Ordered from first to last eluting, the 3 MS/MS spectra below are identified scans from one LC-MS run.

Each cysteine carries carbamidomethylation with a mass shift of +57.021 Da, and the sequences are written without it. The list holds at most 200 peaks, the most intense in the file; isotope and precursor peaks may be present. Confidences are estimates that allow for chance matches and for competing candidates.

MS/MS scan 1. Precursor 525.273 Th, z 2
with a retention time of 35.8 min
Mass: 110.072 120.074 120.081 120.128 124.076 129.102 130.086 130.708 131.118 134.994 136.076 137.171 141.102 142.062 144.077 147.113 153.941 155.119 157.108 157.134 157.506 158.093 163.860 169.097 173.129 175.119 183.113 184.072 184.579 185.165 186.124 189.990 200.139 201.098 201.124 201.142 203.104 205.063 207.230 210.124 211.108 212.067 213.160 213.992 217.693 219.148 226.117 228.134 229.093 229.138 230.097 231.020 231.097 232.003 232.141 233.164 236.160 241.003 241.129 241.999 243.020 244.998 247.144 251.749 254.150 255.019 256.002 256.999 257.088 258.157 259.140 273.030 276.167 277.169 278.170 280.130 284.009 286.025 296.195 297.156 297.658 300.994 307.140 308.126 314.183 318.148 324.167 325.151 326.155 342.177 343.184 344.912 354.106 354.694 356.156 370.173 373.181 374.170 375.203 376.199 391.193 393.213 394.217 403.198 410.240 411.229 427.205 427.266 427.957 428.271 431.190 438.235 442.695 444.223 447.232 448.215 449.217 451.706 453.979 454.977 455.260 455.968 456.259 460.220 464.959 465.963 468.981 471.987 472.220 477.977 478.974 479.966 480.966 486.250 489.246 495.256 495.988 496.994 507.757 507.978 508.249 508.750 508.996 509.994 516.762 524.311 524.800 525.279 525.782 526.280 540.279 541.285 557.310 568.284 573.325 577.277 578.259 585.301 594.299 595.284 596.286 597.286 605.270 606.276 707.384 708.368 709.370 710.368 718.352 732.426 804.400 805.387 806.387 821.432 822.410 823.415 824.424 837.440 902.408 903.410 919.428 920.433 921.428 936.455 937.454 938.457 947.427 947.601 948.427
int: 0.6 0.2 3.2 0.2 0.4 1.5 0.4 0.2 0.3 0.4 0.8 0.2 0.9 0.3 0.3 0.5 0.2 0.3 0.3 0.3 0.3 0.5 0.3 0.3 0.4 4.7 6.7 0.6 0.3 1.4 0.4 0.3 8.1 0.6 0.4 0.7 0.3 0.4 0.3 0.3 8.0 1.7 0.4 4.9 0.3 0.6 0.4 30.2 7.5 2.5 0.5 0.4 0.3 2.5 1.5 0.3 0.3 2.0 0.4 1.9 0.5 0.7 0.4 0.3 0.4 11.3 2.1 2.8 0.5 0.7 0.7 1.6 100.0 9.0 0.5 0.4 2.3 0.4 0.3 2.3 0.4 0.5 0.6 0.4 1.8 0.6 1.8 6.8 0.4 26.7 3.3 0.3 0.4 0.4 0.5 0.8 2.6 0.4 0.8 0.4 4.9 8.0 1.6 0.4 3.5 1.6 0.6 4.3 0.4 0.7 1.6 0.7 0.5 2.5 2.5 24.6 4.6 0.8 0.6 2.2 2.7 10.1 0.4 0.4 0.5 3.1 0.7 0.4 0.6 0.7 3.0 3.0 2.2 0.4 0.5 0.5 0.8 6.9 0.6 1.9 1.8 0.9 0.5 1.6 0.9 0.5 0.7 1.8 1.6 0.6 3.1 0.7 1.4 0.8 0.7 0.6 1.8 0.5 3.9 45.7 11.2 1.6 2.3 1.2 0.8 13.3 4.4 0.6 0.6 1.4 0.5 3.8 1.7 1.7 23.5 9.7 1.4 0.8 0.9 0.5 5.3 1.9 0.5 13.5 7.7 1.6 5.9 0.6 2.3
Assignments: 175.119 -> y1; 276.167 -> y2; 391.193 -> y3; 448.215 -> y4; 595.284 -> y5; 708.368 -> y6; 822.410 -> y7; 936.455 -> y8; 228.134 -> b2; 342.177 -> b3; 455.260 -> b4; 157.108 -> y1-H2O; 158.093 -> y1-NH3; 258.157 -> y2-H2O; 259.140 -> y2-NH3; 373.181 -> y3-H2O; 374.170 -> y3-NH3; 431.190 -> y4-NH3; 577.277 -> y5-H2O; 578.259 -> y5-NH3; 804.400 -> y7-H2O; 805.387 -> y7-NH3; 403.198 -> y7-NH3(2+); 919.428 -> y8-NH3; 460.220 -> y8-NH3(2+); 210.124 -> b2-H2O; 211.108 -> b2-NH3; 324.167 -> b3-H2O; 325.151 -> b3-NH3; 438.235 -> b4-NH3; 585.301 -> b5-NH3; 200.139 -> a2; 314.183 -> a3; 427.266 -> a4; 516.762 -> precursor-NH3(2+); 201.098 -> NN-CO internal; 229.093 -> NN internal; 375.203 -> NLF internal; 489.246 -> NNLF internal; 120.081 -> imm F; 201.142 -> a2 M+1; 229.138 -> b2 M+1; 230.097 -> NN internal M+1; 277.169 -> y2 M+1; 278.170 -> y2 M+2; 326.155 -> b3-NH3 M+1; 428.271 -> a4 M+1; 449.217 -> y4 M+1; 596.286 -> y5 M+1; 597.286 -> y5 M+2; 709.370 -> y6 M+1; 710.368 -> y6 M+2; 806.387 -> y7-NH3 M+1; 823.415 -> y7 M+1; 824.424 -> y7 M+2; 920.433 -> y8-NH3 M+1; 921.428 -> y8-NH3 M+2; 937.454 -> y8 M+1; 938.457 -> y8 M+2
Peptide call: INNLFGN[+0.9840]TR (near certain)

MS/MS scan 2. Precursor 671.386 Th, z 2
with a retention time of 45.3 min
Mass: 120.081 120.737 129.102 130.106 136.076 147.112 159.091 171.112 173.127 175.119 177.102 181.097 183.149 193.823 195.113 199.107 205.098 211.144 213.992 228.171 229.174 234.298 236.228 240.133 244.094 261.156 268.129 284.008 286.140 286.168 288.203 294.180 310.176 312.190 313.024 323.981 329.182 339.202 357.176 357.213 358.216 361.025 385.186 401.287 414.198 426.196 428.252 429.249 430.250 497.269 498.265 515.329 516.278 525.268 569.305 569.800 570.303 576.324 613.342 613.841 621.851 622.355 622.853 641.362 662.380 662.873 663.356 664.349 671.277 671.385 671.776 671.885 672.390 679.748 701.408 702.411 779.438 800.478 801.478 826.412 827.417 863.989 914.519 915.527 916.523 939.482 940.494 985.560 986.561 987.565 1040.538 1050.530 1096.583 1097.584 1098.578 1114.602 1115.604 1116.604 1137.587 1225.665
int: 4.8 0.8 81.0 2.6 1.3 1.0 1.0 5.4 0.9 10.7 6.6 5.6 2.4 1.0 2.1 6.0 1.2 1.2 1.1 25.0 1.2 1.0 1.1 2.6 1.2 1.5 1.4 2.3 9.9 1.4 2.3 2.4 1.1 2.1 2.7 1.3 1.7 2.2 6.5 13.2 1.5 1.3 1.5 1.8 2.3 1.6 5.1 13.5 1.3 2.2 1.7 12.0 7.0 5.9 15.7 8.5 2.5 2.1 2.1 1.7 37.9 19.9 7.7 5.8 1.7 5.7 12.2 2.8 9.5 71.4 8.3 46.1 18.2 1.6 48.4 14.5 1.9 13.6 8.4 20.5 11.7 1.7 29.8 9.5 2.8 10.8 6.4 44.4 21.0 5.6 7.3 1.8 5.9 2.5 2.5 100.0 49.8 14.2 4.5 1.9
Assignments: 175.119 -> y1; 288.203 -> y2; 401.287 -> y3; 515.329 -> y4; 701.408 -> y5; 800.478 -> y6; 914.519 -> y7; 985.560 -> y8; 1114.602 -> y9; 621.851 -> y10(2+); 228.171 -> b2; 357.213 -> b3; 428.252 -> b4; 641.362 -> b6; 1096.583 -> y9-H2O; 1225.665 -> y10-NH3; 613.342 -> y10-NH3(2+); 211.144 -> b2-NH3; 339.202 -> b3-H2O; 525.268 -> b5-NH3; 662.380 -> precursor-H2O(2+); 662.873 -> precursor-NH3(2+); 671.385 -> precursor(2+); 329.182 -> KEA internal; 414.198 -> EANV internal; 159.091 -> imm W; 229.174 -> b2 M+1; 358.216 -> b3 M+1; 613.841 -> y10-NH3(2+) M+1; 622.355 -> y10(2+) M+1; 622.853 -> y10(2+) M+2; 671.885 -> precursor(2+) M+1; 672.390 -> precursor(2+) M+2; 702.411 -> y5 M+1; 801.478 -> y6 M+1; 915.527 -> y7 M+1; 916.523 -> y7 M+2; 986.561 -> y8 M+1; 987.565 -> y8 M+2; 1097.584 -> y9-H2O M+1; 1098.578 -> y9-H2O M+2; 1115.604 -> y9 M+1; 1116.604 -> y9 M+2
Peptide call: VKEANVWNLLR (near certain)

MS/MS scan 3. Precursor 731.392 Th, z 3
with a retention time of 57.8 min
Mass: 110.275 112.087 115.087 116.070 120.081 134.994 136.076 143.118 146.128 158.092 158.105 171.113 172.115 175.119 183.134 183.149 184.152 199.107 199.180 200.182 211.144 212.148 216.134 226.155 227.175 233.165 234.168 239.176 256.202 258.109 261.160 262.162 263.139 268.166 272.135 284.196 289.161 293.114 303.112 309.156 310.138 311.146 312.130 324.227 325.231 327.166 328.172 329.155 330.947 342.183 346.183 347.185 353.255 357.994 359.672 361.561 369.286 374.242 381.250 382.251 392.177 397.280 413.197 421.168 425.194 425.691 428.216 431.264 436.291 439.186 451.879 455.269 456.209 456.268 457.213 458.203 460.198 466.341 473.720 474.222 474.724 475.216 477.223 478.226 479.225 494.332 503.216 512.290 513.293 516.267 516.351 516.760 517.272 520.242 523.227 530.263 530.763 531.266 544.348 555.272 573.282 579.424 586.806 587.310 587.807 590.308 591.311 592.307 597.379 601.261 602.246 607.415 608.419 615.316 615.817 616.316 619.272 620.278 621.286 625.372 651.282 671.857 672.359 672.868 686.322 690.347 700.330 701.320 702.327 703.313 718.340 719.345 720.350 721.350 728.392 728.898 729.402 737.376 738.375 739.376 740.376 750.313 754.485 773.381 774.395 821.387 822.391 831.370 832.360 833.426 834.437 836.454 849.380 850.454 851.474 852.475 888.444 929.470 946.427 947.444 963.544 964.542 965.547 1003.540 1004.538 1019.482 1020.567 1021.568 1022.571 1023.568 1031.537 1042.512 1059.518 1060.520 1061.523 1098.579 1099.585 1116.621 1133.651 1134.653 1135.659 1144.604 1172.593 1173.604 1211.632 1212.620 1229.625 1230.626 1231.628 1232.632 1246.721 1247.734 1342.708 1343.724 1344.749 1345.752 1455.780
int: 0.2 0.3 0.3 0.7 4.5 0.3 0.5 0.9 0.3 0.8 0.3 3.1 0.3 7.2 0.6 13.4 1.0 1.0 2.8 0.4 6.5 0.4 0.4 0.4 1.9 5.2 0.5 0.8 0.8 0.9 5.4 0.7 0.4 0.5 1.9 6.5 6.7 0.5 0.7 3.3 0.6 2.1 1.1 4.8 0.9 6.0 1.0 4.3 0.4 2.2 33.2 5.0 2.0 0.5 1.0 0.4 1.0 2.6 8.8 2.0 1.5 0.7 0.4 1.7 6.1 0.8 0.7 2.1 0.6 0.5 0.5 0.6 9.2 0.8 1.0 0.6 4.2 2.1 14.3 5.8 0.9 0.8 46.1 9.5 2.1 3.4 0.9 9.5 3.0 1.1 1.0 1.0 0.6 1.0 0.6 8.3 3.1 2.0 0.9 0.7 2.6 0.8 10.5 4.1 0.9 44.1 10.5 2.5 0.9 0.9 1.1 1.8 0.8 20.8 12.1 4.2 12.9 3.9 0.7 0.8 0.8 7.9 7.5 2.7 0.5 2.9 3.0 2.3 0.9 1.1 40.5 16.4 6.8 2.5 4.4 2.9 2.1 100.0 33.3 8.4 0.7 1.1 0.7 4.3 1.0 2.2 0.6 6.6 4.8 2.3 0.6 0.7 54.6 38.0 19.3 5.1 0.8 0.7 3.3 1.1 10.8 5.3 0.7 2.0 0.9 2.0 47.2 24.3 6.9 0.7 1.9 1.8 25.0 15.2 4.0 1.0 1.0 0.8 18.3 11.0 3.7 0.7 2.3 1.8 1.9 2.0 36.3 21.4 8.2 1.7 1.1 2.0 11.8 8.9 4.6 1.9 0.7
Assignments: 175.119 -> y1; 289.161 -> y2; 346.183 -> y3; 477.223 -> y4; 590.308 -> y5; 737.376 -> y6; 850.454 -> y7; 963.544 -> y8; 1020.567 -> y9; 1133.651 -> y10; 199.107 -> b2; 327.166 -> b3; 456.209 -> b4; 619.272 -> b5; 718.340 -> b6; 849.380 -> b7; 946.427 -> b8; 1059.518 -> b9; 1172.593 -> b10; 1229.625 -> b11; 1342.708 -> b12; 1455.780 -> b13; 158.092 -> y1-NH3; 272.135 -> y2-NH3; 328.172 -> y3-H2O; 329.155 -> y3-NH3; 460.198 -> y4-NH3; 573.282 -> y5-NH3; 833.426 -> y7-NH3; 1003.540 -> y9-NH3; 1116.621 -> y10-NH3; 309.156 -> b3-H2O; 310.138 -> b3-NH3; 439.186 -> b4-NH3; 601.261 -> b5-H2O; 602.246 -> b5-NH3; 700.330 -> b6-H2O; 701.320 -> b6-NH3; 831.370 -> b7-H2O; 832.360 -> b7-NH3; 171.113 -> a2; 428.216 -> a4; 690.347 -> a6; 821.387 -> a7; 1144.604 -> a10; 183.149 -> PI-CO internal; 199.180 -> IL-CO internal; 211.144 -> PI internal; 227.175 -> IL internal; 233.165 -> IF-CO internal; 258.109 -> QE internal; 261.160 -> IF internal; 263.139 -> YV internal; 284.196 -> ILG internal; 293.114 -> EY internal; 303.112 -> MGN internal; 324.227 -> PIL internal; 342.183 -> MPI internal; 374.242 -> LIF internal; 381.250 -> PILG internal; 397.280 -> ILGL internal; 431.264 -> GLIF internal; 455.269 -> MPIL internal; 494.332 -> PILGL internal; 520.242 -> QEYV internal; 607.415 -> PILGLI internal; 112.087 -> imm R-NH3; 120.081 -> imm F; 136.076 -> imm Y; 172.115 -> a2 M+1; 184.152 -> PI-CO internal M+1; 200.182 -> IL-CO internal M+1; 212.148 -> PI internal M+1; 234.168 -> IF-CO internal M+1; 262.162 -> IF internal M+1; 325.231 -> PIL internal M+1; 347.185 -> y3 M+1; 382.251 -> PILG internal M+1; 457.213 -> b4 M+1; 478.226 -> y4 M+1; 479.225 -> y4 M+2; 591.311 -> y5 M+1; 608.419 -> PILGLI internal M+1; 620.278 -> b5 M+1; 621.286 -> b5 M+2; 702.327 -> b6-NH3 M+1; 719.345 -> b6 M+1; 720.350 -> b6 M+2; 721.350 -> b6 M+3; 738.375 -> y6 M+1; 739.376 -> y6 M+2; 740.376 -> y6 M+3; 822.391 -> a7 M+1; 834.437 -> y7-NH3 M+1; 964.542 -> y8 M+1; 965.547 -> y8 M+2; 1004.538 -> y9-NH3 M+1; 1021.568 -> y9 M+1; 1022.571 -> y9 M+2; 1023.568 -> y9 M+3; 1060.520 -> b9 M+1; 1061.523 -> b9 M+2; 1134.653 -> y10 M+1; 1135.659 -> y10 M+2; 1173.604 -> b10 M+1; 1230.626 -> b11 M+1; 1231.628 -> b11 M+2; 1232.632 -> b11 M+3
Peptide call: PTQEYVMPILGLIFLMGNR (near certain)

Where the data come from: Origin (species): Homo sapiens. The sample was digested using trypsin. Tandem mass spectra were obtained by HCD.